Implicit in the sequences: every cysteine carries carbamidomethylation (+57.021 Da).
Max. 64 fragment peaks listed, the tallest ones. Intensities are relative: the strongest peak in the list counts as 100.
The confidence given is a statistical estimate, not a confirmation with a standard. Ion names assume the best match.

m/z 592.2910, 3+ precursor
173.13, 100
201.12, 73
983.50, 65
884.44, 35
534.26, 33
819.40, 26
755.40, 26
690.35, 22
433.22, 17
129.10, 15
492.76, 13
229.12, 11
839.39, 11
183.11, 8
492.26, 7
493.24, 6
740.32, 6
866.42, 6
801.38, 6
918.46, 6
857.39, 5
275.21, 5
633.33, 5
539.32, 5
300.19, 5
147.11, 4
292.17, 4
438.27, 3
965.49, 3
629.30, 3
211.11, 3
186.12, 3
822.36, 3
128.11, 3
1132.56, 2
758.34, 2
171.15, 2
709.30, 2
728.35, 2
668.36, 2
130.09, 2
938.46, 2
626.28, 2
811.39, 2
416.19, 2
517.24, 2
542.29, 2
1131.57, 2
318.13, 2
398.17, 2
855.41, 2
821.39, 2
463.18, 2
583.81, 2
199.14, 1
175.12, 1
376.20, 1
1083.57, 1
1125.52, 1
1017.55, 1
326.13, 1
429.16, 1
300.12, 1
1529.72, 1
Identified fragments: 175.12 -> y1 +R; 376.20 -> y3 +NS; 433.22 -> y4 +G; 534.26 -> y5 +T; 633.33 -> y6 +V; 690.35 -> y7 +G; 819.40 -> y8 +E; 918.46 -> y9 +V; 1131.57 -> y11 +NV; 229.12 -> b2 +EV; 758.34 -> b7; 857.39 -> b8 +V; 416.19 -> y4-17; 517.24 -> y5-17; 801.38 -> y8-18; 1529.72 -> y15-17; 211.11 -> b2-18; 326.13 -> b3-18; 626.28 -> b6-18; 740.32 -> b7-18; 839.39 -> b8-18; 938.46 -> b9-18; 1125.52 -> b11-17; 201.12 -> a2; 171.15 -> internal VV-28; 186.12 -> internal GK; 199.14 -> internal VV
Call: EVDDGKNVVEGVTGNSR, near certain
Explained intensity: 42%
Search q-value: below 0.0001
From protein: ABC transporter domain-containing protein (SMACR_04489, A0A8S8ZZH6)
Species: Sordaria macrospora
Order not shown by the fragments: E1-V2, D3-K6, N15-S16

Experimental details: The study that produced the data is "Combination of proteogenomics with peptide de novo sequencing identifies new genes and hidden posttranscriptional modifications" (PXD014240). The sample is from Sordaria macrospora. The sample: strain: R19027 (wild type); genotype: wild type; genome: PRJNA391581; material: mycelium; time: 7 days; medium: BMM liquid medium; method: trypsin digestion, pH 8. The proteins underwent trypsin digestion.